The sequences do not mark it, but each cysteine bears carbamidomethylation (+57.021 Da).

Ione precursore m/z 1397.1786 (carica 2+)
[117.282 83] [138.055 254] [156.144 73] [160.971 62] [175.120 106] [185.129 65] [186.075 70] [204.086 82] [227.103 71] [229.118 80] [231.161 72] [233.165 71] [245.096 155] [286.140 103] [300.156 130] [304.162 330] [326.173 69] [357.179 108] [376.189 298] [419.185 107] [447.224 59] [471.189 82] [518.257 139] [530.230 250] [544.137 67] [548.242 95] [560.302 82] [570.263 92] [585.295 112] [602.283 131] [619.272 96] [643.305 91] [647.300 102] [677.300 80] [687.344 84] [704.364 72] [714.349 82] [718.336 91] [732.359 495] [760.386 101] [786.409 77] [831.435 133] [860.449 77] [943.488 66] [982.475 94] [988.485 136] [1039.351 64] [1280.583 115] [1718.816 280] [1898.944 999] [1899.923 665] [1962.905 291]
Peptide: GDLFDLAVPM(+15.99)PEVLYEEVLEVDER
Match probability: 0.99
PTMs: oxidation on M10
Calculated monoisotopic mass: 2792.3466 Da
Backbone bonds with an ion: 13 of 23
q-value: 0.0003
Assignments:
  175.120 y1
  286.140 b3
  300.156 int. DLA
  304.162 y2
  326.173 int. PEV
  376.189 int. DLF
  419.185 y3
  447.224 int. FDLA
  471.189 int. PM(+15.99)PE
  518.257 y4
  530.230 b5-H2O
  548.242 b5
  570.263 int. PM(+15.99)PEV
  643.305 b6-H2O
  647.300 y5
  704.364 a7
  714.349 b7-H2O
  732.359 b7
  760.386 y6
  831.435 b8
  988.485 y8
  1280.583 y10
  1718.816 y14
  1898.944 y16-CH4SO
  1962.905 y16

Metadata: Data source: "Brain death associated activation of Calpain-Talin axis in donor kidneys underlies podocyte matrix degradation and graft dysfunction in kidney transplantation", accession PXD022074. The sample was sourced from Homo sapiens. Recorded for this sample: run type: fraction series; material: kidney cortex biopsy, pooled; fraction: gel slice 06. Digestion enzyme: trypsin. MS/MS acquired on Q Exactive HF.